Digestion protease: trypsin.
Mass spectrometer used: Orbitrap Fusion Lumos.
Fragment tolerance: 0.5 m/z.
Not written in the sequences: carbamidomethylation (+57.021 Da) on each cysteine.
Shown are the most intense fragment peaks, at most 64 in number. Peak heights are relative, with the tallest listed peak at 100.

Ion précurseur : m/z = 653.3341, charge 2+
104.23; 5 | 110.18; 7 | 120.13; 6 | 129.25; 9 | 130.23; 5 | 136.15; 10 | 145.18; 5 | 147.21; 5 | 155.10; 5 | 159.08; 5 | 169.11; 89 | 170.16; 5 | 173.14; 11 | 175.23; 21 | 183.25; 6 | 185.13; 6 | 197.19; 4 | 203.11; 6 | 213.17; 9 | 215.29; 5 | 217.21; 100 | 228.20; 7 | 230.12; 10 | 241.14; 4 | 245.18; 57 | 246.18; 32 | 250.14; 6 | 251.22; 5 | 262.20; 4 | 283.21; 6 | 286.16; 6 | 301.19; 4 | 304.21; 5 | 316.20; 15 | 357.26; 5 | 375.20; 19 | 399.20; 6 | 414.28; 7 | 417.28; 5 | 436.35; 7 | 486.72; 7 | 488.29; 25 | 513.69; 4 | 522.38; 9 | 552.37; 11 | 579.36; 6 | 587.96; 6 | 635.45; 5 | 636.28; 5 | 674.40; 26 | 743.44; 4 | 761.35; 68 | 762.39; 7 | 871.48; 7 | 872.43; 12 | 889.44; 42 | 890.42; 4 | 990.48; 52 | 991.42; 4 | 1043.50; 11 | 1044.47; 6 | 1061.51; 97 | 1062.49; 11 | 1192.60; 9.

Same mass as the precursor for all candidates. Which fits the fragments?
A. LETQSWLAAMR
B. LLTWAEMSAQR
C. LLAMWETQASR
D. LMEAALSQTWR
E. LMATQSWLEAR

LMATQSWLEAR, candidate E. Matched b and y ions stand at 3 for A, 2 for B, 4 for C, 4 for D and 13 for E.

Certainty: secure
Peak identities: {"immonium W": 159.08, "y1+": 175.23, "a2+": 217.21, "y2-H2O+": 228.20, "b2+": 245.18, "y2+": 246.18, "b3+": 316.20, "y3-H2O+": 357.26, "y3+": 375.20, "b4-H2O+": 399.20, "b4+": 417.28, "y4+": 488.29, "y9-H2O++": 522.38, "y5+": 674.40, "y6-H2O+": 743.44, "y6+": 761.35, "y6+ M+1": 762.39, "y7-H2O+": 871.48, "y7-NH3+": 872.43, "y7+": 889.44, "y7+ M+1": 890.42, "y8+": 990.48, "y8+ M+1": 991.42, "b9-NH3+ or y9-H2O+": 1043.50, "y9+": 1061.51, "y9+ M+1": 1062.49, "y10+": 1192.60}